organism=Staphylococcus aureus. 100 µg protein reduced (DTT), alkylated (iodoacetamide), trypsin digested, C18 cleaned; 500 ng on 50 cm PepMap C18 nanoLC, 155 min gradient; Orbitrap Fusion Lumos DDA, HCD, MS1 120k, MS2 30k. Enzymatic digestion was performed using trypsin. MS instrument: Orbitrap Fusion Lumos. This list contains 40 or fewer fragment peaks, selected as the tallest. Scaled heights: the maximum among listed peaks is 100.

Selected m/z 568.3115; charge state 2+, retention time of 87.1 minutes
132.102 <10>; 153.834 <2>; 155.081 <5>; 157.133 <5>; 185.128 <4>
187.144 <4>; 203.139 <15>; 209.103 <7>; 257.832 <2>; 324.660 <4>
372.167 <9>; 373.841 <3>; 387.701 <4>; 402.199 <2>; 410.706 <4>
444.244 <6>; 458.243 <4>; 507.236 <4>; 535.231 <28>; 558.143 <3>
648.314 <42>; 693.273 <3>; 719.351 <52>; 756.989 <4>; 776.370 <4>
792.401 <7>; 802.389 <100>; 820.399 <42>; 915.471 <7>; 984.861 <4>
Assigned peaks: 132.102 is y1 +L, 203.139 is y2 +A, 209.103 is b2 +HA, 372.167 is b3 +Y, 535.231 is b4 +Y, 648.314 is b5 +I, 324.660 is b5^2+, 719.351 is b6 +A, 820.399 is b7 +T, 410.706 is b7^2+, 185.128 is y2-H2O, 802.389 is b7-H2O, 915.471 is b8-H2O, 458.243 is b8-H2O^2+, 507.236 is a4, 792.401 is a7
Peptide call: HAYYIATLAL
Estimated probability: 0.99
PTMs: none; Intensity explained: 87%; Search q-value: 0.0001; Source protein: Adenylosuccinate lyase (purB, Q99SX9); Position in protein: 219-228